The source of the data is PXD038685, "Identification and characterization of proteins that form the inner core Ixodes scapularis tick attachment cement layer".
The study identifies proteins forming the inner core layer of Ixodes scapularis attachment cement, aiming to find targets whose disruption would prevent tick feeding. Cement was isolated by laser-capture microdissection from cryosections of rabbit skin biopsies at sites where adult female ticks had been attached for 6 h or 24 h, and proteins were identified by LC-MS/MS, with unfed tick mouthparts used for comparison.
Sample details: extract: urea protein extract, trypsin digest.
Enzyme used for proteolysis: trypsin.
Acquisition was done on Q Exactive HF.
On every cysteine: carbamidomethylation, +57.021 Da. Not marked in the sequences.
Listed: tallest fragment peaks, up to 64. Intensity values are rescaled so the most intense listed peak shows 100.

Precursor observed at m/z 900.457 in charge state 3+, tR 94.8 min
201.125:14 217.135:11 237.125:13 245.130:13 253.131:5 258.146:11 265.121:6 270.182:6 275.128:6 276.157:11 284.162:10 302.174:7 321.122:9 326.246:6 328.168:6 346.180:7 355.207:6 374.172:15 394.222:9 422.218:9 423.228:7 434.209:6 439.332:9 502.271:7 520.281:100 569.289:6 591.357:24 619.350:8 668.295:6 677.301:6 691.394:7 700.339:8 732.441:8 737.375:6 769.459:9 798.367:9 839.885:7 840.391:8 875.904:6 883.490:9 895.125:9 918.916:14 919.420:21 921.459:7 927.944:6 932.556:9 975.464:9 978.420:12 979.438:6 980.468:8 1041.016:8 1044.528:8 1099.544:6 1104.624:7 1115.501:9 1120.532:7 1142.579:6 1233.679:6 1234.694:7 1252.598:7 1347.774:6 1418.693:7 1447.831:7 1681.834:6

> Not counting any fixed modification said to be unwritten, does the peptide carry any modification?
Yes. The peptide carries the following: oxidation on M6.

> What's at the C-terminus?
K, lysine.

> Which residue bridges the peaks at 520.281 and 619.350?
The two peaks differ by 99.069; this matches valine (V), residue mass 99.068.

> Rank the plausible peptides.
INGHFM[+15.9949]FDHHTIETASILVPFEK
How sure: 99%
Alternative assignments: none in contention

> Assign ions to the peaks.
201.13: internal SI, 217.14: internal PF-CO, 245.13: internal PF, 258.15: y2-H2O, 275.13: internal HH, 276.16: y2, 326.25: internal ILV, 374.17: internal PFE, 394.22: a4, 422.22: b4, 423.23: y3, 502.27: y4-H2O, 520.28: y4, 569.29: b5, 619.35: y5, 668.30: b11-H2O²⁺, 677.30: b11²⁺, 732.44: y6, 798.37: b13²⁺, 839.89: b14-H2O²⁺, 840.39: b14-NH3²⁺, 875.90: b15-NH3²⁺, 918.92: b16-H2O²⁺, 919.42: b16-NH3²⁺, 932.56: y8, 975.46: b17-H2O²⁺, 978.42: b8, 1041.02: b18²⁺, 1104.62: y10, 1115.50: b9, 1233.68: y11, 1447.83: y13